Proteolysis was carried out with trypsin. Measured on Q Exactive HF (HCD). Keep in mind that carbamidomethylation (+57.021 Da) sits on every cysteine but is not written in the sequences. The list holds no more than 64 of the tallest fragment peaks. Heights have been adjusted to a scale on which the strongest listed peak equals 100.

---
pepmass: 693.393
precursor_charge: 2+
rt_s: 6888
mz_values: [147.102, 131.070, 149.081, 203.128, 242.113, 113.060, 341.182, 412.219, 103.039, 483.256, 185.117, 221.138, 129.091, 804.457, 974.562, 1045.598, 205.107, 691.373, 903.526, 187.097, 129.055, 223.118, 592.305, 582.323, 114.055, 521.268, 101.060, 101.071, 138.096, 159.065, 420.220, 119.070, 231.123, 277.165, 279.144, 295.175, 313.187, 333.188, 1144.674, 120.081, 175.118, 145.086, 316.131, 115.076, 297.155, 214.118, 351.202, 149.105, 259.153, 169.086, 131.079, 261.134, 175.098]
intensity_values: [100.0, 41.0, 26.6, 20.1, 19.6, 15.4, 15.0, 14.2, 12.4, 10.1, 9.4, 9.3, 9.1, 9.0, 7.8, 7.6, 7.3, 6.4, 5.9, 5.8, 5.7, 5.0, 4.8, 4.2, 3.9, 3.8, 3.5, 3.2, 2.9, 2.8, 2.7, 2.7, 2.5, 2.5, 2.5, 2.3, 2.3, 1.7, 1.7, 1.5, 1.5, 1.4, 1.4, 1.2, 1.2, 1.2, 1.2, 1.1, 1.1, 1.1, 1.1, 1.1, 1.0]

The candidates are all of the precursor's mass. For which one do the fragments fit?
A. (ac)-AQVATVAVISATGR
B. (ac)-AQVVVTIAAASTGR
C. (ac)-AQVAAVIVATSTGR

Selected: C, (ac)-AQVAAVIVATSTGR. Matched b and y ions stand at 9 for A, 8 for B and 17 for C.

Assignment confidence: almost certain
Explained peaks:
imm(Q) 101.071
b1 114.055
y1 175.118
a2 214.118
b2 242.113
a3 313.187
y3 333.188
b3 341.182
b4 412.219
y4 420.220
b5 483.256
y5 521.268
b6 582.323
y6 592.305
y7 691.373
y8 804.457
y9 903.526
y10 974.562
y11 1045.598
y12 1144.674